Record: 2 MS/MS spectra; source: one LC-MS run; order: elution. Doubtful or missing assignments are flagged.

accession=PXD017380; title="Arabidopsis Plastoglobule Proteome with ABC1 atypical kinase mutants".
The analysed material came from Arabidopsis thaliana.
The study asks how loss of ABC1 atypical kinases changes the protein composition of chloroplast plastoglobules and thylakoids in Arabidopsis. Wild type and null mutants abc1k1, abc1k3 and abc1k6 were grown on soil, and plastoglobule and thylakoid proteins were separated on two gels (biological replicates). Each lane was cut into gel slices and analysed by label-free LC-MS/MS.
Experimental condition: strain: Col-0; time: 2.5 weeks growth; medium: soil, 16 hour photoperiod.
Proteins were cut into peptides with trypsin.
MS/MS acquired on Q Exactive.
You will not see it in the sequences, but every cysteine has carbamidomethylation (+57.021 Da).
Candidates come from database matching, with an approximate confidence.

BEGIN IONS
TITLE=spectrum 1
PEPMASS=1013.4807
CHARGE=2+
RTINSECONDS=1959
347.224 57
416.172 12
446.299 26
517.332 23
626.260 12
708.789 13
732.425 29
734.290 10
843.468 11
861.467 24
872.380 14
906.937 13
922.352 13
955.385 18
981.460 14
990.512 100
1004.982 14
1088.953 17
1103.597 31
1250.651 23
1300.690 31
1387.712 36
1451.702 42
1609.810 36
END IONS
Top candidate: VDNSGTSNM[Oxidation]IEESQAVISK picked at isotope +1 - firm, 99%
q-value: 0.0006
Residues the ladder does not order: V1-S4, G5-T6, S7-N8, S13-Q14, I17-K19
Peak identities:
ion	m/z
y3	347.224
y4	446.299
y5	517.332
y7	732.425
y8	861.467
y9	990.512
y10	1103.597
y11	1250.651
y13	1451.702
b4	416.172
b9	922.352
y8-H2O	843.468
y13-CH4SO	1387.712

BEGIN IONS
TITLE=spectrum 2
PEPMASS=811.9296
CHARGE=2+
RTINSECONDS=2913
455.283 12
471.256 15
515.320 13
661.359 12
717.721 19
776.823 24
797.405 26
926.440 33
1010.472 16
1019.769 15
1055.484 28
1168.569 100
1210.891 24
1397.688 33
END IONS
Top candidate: LLDILEEYLQW[Dioxidation]R - speculative, 35%; else other - fair, 65%
Peak identities:
ion	m/z
y5	797.405
y6	926.440
y7	1055.484
y8	1168.569
b4	455.283